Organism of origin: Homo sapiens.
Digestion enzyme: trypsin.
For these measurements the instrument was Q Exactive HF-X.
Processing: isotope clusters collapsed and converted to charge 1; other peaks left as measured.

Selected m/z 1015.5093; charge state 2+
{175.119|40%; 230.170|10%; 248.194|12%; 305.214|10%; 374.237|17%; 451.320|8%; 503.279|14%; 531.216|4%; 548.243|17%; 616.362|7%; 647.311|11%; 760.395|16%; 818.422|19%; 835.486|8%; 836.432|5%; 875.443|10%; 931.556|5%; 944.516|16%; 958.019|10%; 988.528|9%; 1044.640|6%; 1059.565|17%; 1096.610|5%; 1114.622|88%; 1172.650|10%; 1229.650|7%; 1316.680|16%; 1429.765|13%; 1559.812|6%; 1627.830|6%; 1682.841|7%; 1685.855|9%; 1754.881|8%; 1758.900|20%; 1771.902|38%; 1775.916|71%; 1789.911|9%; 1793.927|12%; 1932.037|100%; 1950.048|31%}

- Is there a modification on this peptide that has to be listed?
  Yes. Present: a TMTpro tag on the N-terminus and phosphorylation on S1.

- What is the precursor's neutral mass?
  Neutral mass: 2029.004 Da; formula: (m/z − 1.00728) × 2.

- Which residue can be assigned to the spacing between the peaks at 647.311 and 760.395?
  That is a gap of 113.084, so it matches leucine or isoleucine (L/I) (residue mass 113.084).

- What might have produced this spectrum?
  {"[TMTpro]-S[Phospho]ELSDGIAILVGSNDR": "near certain"}

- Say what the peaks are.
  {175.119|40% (y1); 230.170|10% (?); 248.194|12% (?); 305.214|10% (cleaved tag); 374.237|17% (?); 451.320|8% (?); 503.279|14% (b2-98); 531.216|4% (y5-17); 548.243|17% (y5); 616.362|7% (b3-98); 647.311|11% (y6); 760.395|16% (y7); 818.422|19% (b5-98); 835.486|8% (?); 836.432|5% (?); 875.443|10% (b6-98); 931.556|5% (?); 944.516|16% (y9); 958.019|10% (?); 988.528|9% (b7-98); 1044.640|6% (?); 1059.565|17% (b8-98); 1096.610|5% (y11-18); 1114.622|88% (y11); 1172.650|10% (b9-98); 1229.650|7% (y12); 1316.680|16% (y13); 1429.765|13% (y14); 1559.812|6% (?); 1627.830|6% (?); 1682.841|7% (?); 1685.855|9% (?); 1754.881|8% (?); 1758.900|20% (?); 1771.902|38% (?); 1775.916|71% (?); 1789.911|9% (?); 1793.927|12% (?); 1932.037|100% (?); 1950.048|31% (?)}

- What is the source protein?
  Tripartite motif-containing protein 55 (TRIM55, Q9BYV6), residues 170 to 185.

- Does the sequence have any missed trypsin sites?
  Zero missed sites.

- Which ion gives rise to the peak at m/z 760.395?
  The ion at m/z 760.395 is y7, corresponding to the last 7 residues (LVGSNDR), charge 1+.

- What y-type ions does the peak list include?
  y1, y5, y6, y7, y9, y11, y12, y13 and y14.